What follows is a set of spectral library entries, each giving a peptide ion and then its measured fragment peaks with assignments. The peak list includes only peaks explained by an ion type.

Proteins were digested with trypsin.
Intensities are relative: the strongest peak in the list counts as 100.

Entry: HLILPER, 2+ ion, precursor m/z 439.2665
158.09 ... 3 <y1-NH3+>; 175.12 ... 46 <y1+>; 199.11 ... 3 <internal PE-CO>; 199.18 ... 6 <internal LI-CO>; 223.16 ... 95 <a2+>; 227.10 ... 10 <internal PE>; 227.18 ... 7 <internal LI>; 251.15 ... 63 <b2+>
287.14 ... 2 <y2-NH3+>; 346.22 ... 18 <b3-H2O+>; 364.23 ... 9 <b3+>; 384.19 ... 42 <y3-NH3+>; 401.21 ... 27 <y3+>; 430.26 ... 4 <precursor-H2O++>; 477.32 ... 4 <b4+>; 497.27 ... 6 <y4-NH3+>
514.30 ... 28 <y4+>; 627.38 ... 100 <y5+>; 740.46 ... 59 <y6+>
Certainty: 99%

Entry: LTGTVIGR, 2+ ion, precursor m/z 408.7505
158.09 ... 9 <y1-NH3+>; 175.12 ... 34 <y1+>; 187.14 ... 46 <a2+>; 197.13 ... 9 <b2-H2O+>; 215.11 ... 5 <y2-NH3+>; 215.14 ... 17 <b2+>; 232.14 ... 11 <y2+>; 240.13 ... 12 <internal GTV-H2O>
242.11 ... 8 <internal TGT-H2O>; 254.15 ... 6 <b3-H2O+>; 258.14 ... 6 <internal GTV>; 260.12 ... 10 <internal TGT>; 292.68 ... 5 <y6-H2O++>; 328.20 ... 10 <y3-NH3+>; 345.22 ... 26 <y3+>; 444.29 ... 19 <y4+>
545.34 ... 12 <y5+>; 584.35 ... 8 <y6-H2O+>; 602.36 ... 100 <y6+>; 685.40 ... 11 <y7-H2O+>; 703.41 ... 56 <y7+>
Certainty: 99%

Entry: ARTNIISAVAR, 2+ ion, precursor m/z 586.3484
158.09 ... 13 <y1-NH3+>; 175.12 ... 100 <y1+>; 211.12 ... 26 <b2-NH3+>; 228.15 ... 6 <b2+>; 229.13 ... 16 <y2-NH3+>; 246.16 ... 11 <y2+>; 329.18 ... 5 <internal TNI>; 416.26 ... 8 <y4+>
442.27 ... 6 <internal TNII>; 503.30 ... 15 <y5+>; 539.29 ... 5 <b5-NH3+>; 542.32 ... 7 <y10-NH3++>; 556.33 ... 7 <b5+>; 577.35 ... 18 <precursor-H2O++>; 616.38 ... 19 <y6+>; 669.40 ... 6 <b6+>
729.47 ... 7 <y7+>; 756.43 ... 4 <b7+>; 827.47 ... 18 <b8+>; 843.50 ... 7 <y8+>; 898.54 ... 7 <a9+>; 926.54 ... 10 <b9+>; 944.55 ... 17 <y9+>; 969.59 ... 10 <a10+>
997.59 ... 9 <b10+>
Certainty: 99%

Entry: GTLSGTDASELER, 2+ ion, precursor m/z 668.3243
141.07 ... 18 <b2-H2O+>; 159.08 ... 23 <b2+>; 173.13 ... 12 <internal LS-CO>; 175.12 ... 62 <y1+>; 201.12 ... 19 <internal LS>; 254.15 ... 45 <b3-H2O+>; 258.14 ... 10 <internal LSG>; 359.19 ... 11 <b4+>
417.25 ... 19 <y3+>; 480.22 ... 9 <y9-H2O++>; 633.32 ... 34 <y5+>; 704.36 ... 59 <y6+>; 819.38 ... 35 <y7+>; 920.43 ... 23 <y8+>; 959.44 ... 8 <y9-H2O+>; 977.46 ... 74 <y9+>
1046.48 ... 20 <y10-H2O+>; 1064.48 ... 100 <y10+>; 1177.57 ... 12 <y11+>
Certainty: 99%

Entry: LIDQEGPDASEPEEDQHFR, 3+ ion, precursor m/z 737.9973
120.08 ... 4 <immonium F>; 175.12 ... 19 <y1+>; 199.18 ... 81 <a2+>; 227.18 ... 24 <b2+>; 266.11 ... 6 <internal EGP-H2O>; 270.11 ... 21 <internal GPD>; 284.13 ... 11 <internal EGP>; 322.19 ... 14 <y2+>
341.15 ... 8 <internal GPDA>; 342.20 ... 8 <b3+>; 373.14 ... 11 <internal DQE>; 459.25 ... 10 <y3+>; 500.20 ... 4 <internal PDASE>; 529.24 ... 32 <y8++>; 570.28 ... 4 <y4-NH3+>; 584.75 ... 6 <y9-H2O++>
587.31 ... 29 <y4+>; 599.31 ... 4 <b5+>; 702.33 ... 12 <y5+>; 778.83 ... 4 <y13++>; 807.34 ... 4 <y14++>; 831.37 ... 18 <y6+>; 960.42 ... 11 <y7+>; 1040.45 ... 6 <y8-NH3+>
1057.47 ... 100 <y8+>; 1168.51 ... 5 <y9-H2O+>; 1186.51 ... 14 <y9+>; 1273.54 ... 20 <y10+>; 1344.58 ... 8 <y11+>
Certainty: 99%

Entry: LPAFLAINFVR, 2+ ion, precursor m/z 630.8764
120.08 ... 81 <immonium F>; 141.10 ... 50 <internal PA-CO>; 158.09 ... 9 <y1-NH3+>; 169.10 ... 99 <internal PA>; 175.12 ... 49 <y1+>; 183.15 ... 43 <a2+>; 185.13 ... 8 <internal LA>; 211.14 ... 45 <b2+>
219.11 ... 10 <internal AF>; 233.16 ... 7 <internal FL-CO>; 261.16 ... 10 <internal FL>; 282.18 ... 28 <b3+>; 299.17 ... 6 <internal AIN>; 316.17 ... 66 <internal PAF>; 332.20 ... 16 <internal AFL>; 361.19 ... 6 <internal NFV>
401.25 ... 21 <a4+>; 421.26 ... 8 <y3+>; 429.25 ... 17 <b4+>; 500.28 ... 14 <internal PAFLA>; 518.27 ... 9 <y4-NH3+>; 535.30 ... 21 <y4+>; 648.38 ... 38 <y5+>; 719.42 ... 100 <y6+>
832.50 ... 81 <y7+>; 979.57 ... 84 <y8+>; 1050.61 ... 88 <y9+>; 1147.65 ... 15 <y10+>
Certainty: 99%